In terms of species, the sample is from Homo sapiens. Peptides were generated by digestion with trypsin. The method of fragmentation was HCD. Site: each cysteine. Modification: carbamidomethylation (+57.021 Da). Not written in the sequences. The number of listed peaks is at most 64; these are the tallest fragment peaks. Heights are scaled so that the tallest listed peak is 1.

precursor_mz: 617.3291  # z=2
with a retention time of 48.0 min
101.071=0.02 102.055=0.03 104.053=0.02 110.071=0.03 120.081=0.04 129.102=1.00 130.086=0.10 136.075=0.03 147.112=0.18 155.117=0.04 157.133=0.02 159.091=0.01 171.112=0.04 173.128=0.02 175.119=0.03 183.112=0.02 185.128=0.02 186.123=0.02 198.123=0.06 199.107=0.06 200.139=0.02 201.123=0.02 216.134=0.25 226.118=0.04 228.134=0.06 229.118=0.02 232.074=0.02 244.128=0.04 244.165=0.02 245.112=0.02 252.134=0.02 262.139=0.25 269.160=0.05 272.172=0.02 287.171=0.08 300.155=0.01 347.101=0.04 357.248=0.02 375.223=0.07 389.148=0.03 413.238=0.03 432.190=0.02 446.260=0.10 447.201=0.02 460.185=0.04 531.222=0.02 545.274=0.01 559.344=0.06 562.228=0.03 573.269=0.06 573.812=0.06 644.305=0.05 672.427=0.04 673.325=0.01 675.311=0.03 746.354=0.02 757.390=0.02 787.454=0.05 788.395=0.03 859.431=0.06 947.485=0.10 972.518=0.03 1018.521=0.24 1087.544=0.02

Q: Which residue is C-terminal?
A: K, lysine.

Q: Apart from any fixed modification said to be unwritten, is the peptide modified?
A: None.

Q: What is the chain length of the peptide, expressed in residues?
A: 11 residues.

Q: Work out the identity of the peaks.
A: 147.112 (y1), 262.139 (y2), 375.223 (y3), 446.260 (y4), 559.344 (y5), 672.427 (y6), 787.454 (y7), 947.485 (y8), 1018.521 (y9), 573.812 (y10++), 216.134 (b2), 287.171 (b3), 447.201 (b4), 562.228 (b5), 675.311 (b6), 788.395 (b7), 859.431 (b8), 972.518 (b9), 1087.544 (b10), 129.102 (y1-H2O), 130.086 (y1-NH3), 244.128 (y2-H2O), 245.112 (y2-NH3), 198.123 (b2-H2O), 199.107 (b2-NH3), 269.160 (b3-H2O), 157.133 (internal LA-CO), 185.128 (internal LA), 200.139 (internal KA), 201.123 (internal DI-CO), 229.118 (internal DI), 232.074 (internal AC), 300.155 (internal AID), 347.101 (internal ACD), 389.148 (internal CDI), 413.238 (internal DILA), 460.185 (internal ACDI)

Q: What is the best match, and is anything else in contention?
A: SKACDILAIDK
Match confidence: 99%

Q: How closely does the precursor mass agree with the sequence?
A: The deviation from the calculated m/z of 617.3290 is +0.1 ppm.

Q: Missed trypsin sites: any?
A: n = 1; after K2.